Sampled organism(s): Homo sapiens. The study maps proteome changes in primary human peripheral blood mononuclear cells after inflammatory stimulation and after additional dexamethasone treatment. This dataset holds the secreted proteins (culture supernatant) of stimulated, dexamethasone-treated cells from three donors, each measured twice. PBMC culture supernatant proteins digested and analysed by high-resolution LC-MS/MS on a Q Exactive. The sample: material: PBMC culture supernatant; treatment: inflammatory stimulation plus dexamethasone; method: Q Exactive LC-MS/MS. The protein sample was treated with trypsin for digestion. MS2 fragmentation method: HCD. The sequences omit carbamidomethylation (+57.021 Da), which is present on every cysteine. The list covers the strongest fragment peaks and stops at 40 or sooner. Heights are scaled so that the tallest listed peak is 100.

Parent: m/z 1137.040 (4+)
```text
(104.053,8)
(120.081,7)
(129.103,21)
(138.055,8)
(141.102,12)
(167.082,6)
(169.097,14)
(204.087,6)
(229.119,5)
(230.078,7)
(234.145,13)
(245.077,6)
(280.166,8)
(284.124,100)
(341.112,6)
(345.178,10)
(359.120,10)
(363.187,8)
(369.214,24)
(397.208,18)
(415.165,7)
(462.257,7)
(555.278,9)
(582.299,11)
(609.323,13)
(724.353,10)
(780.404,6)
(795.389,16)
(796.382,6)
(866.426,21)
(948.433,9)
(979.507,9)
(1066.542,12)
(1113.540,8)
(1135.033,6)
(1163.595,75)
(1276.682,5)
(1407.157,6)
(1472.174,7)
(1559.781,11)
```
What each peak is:
104.053	M immonium
120.081	F immonium
129.103	a1
141.102	PA-CO internal
169.097	PA internal
229.119	EV internal
230.078	ND internal
234.145	y2
245.077	DE internal
284.124	PAD internal
341.112	END-H2O internal
345.178	y3-H2O
359.120	END internal
363.187	y3
369.214	PSLA internal
397.208	b3-NH3
415.165	MPAD internal
462.257	y4
555.278	PSLAAD internal
582.299	y11 2+
609.323	y5
724.353	y6
780.404	y15 2+
795.389	y7
866.426	y8
979.507	y9
1066.542	y10
1135.033	b18 2+
1163.595	y11
1276.682	y12
1559.781	y15
Best match: (+43.01)-LKECCEKPLLEKSHCIAEVENDEMPADLPSLAADFVESK (prob. 0.90)
Mods: carbamylation on the N-terminus; Chemical formula: C193H310N50O68S4; Explained intensity: 88%; Cleavages seen: 13 of 38; Source protein: Albumin (ALB, P02768); Residues: 299-337; Measured neutral mass: 4544.131 Da